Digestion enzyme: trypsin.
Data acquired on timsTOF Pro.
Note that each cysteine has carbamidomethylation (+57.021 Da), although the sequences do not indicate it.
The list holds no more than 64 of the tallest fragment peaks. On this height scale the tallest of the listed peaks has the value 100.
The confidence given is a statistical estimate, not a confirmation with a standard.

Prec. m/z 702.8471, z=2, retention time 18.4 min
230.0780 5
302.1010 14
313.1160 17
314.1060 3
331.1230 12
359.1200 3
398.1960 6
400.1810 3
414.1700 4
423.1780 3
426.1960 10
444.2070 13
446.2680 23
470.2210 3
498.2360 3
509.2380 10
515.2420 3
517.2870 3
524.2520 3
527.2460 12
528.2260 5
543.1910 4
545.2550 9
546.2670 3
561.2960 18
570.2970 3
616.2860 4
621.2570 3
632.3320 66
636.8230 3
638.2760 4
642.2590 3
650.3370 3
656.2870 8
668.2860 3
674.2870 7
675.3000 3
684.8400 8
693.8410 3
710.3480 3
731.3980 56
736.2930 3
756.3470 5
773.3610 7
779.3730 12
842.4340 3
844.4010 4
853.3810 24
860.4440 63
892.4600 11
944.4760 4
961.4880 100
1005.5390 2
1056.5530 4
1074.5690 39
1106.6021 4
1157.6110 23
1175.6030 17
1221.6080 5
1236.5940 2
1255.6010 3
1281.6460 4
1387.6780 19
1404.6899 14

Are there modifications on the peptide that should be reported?
No, none to report.

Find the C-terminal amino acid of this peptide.
R (arginine).

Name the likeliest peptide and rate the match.
NDTLTEVADGTLR (99%)

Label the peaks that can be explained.
446.2680 -> y4; 561.2960 -> y5 +D; 632.3320 -> y6 +A; 731.3980 -> y7 +V; 860.4440 -> y8 +E; 961.4880 -> y9 +T; 1074.5690 -> y10 +L; 1175.6030 -> y11 +T; 230.0780 -> b2 +ND; 331.1230 -> b3 +T; 444.2070 -> b4 +L; 545.2550 -> b5 +T; 674.2870 -> b6 +E; 773.3610 -> b7 +V; 844.4010 -> b8 +A; 842.4340 -> y8-H2O; 944.4760 -> y9-NH3; 1056.5530 -> y10-H2O; 1157.6110 -> y11-H2O; 636.8230 -> y12-H2O²⁺; 313.1160 -> b3-H2O; 426.1960 -> b4-H2O; 527.2460 -> b5-H2O; 528.2260 -> b5-NH3; 656.2870 -> b6-H2O; 756.3470 -> b7-NH3; 693.8410 -> prec-H2O²⁺; 1404.6899 -> prec